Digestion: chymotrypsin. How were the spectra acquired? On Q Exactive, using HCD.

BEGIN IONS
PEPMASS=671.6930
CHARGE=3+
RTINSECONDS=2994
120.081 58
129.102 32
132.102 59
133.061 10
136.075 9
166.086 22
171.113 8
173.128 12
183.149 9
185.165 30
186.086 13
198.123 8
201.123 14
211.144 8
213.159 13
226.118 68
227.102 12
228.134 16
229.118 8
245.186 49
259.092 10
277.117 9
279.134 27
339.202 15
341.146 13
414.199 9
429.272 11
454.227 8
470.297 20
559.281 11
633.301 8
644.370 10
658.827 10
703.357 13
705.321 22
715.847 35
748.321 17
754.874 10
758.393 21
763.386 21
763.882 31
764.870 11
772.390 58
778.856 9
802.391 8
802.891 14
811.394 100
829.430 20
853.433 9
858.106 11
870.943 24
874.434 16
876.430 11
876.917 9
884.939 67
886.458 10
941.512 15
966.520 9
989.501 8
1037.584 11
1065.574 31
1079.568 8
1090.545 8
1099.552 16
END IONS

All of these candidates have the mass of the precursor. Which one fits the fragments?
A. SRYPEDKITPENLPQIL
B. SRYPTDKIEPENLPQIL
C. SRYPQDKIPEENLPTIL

A, peptide SRYPEDKITPENLPQIL.

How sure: confident
Explained peaks: {"132.102": "y1+", "245.186": "y2+", "470.297": "y4+", "633.301": "b5+", "748.321": "b6+", "876.430": "b7+", "989.501": "b8+", "1090.545": "b9+", "658.827": "b11++", "715.847": "b12++", "772.390": "b13++", "884.939": "b15++", "763.386": "b13-H2O++", "763.882": "b13-NH3++", "339.202": "internal-LPQ", "341.146": "internal-PEN", "454.227": "internal-PENL", "136.075": "Imm-Y"}